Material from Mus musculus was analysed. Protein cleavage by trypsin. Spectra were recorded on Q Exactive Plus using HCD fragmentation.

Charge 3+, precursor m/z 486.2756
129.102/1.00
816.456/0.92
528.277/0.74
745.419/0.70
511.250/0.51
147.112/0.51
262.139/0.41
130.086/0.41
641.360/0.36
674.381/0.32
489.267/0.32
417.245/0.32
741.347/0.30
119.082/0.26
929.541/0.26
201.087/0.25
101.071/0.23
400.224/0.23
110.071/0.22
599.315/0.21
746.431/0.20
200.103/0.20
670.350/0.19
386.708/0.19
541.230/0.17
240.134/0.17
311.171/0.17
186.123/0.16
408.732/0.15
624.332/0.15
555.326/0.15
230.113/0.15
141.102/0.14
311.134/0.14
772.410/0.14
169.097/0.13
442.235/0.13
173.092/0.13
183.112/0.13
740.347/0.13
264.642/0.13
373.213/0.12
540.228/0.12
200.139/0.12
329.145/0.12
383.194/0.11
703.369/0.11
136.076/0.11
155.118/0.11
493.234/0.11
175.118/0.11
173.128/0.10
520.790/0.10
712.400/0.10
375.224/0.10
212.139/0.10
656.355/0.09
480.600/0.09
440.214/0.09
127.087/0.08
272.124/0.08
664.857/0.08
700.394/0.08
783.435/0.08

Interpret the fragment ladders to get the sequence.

The precursor ion (m/z 486.2756, charge 3+) has a neutral mass of 1455.805 Da.

Reading the y ions from the C-terminus, with water plus a proton (19.018) as the start:
y1 147.112: +128.094 = K
y2 262.139: +115.027 = D
y3 375.224: +113.085 = L/I
y4 489.267: +114.043 = N
y5 674.381: +185.114 = K(+57.02)
y6 745.419: +71.038 = A
y7 816.456: +71.037 = A
y8 929.541: +113.085 = L/I
Between the last y ion and the whole peptide (MH+): 527.27 = residues not identified by this step

From the N-terminus, the b series, with one proton (1.007) as its origin:
b2 200.139: +199.132 = a gap consistent with A + K
b? 528.277: +328.138 = residues not identified by this step
b? 641.360: +113.083 = L/I
b? 712.400: +71.040 = A
b? 783.435: +71.035 = A

Together the steps give <gap 199.132><gap 328.138>LAAK[Carbamidomethyl]NLDK, with each open stretch written as its mass. Any L could be I.

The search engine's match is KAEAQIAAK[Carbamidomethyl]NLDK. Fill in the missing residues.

Gap 199.132 -> KA (199.132)
Gap 328.138 -> EAQ (328.138)
Whole peptide: calculated 1455.805 Da, measured 1455.805.

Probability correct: 90%
Marked peaks: y1-H2O = 129.102, y7 = 816.456, b5 = 528.277, y6 = 745.419, b5-NH3 = 511.250, y1 = 147.112, y2 = 262.139, y1-NH3 = 130.086, b6 = 641.360, y5 = 674.381, y4 = 489.267, y8 = 929.541, AE internal = 201.087, immonium Q = 101.071, AQ internal = 200.103, b3-H2O = 311.171, y7^2+ = 408.732, b6-NH3 = 624.332, EAQ-H2O internal = 311.134, AE-CO internal = 173.092, b2-NH3 = 183.112, b5^2+ = 264.642, y6^2+ = 373.213, b2 = 200.139, EAQ internal = 329.145, b4-NH3 = 383.194, y9-NH3^2+ = 520.790, b7 = 712.400, y3 = 375.224, p-NH3^3+ = 480.600, AEA internal = 272.124, y12^2+ = 664.857, b8 = 783.435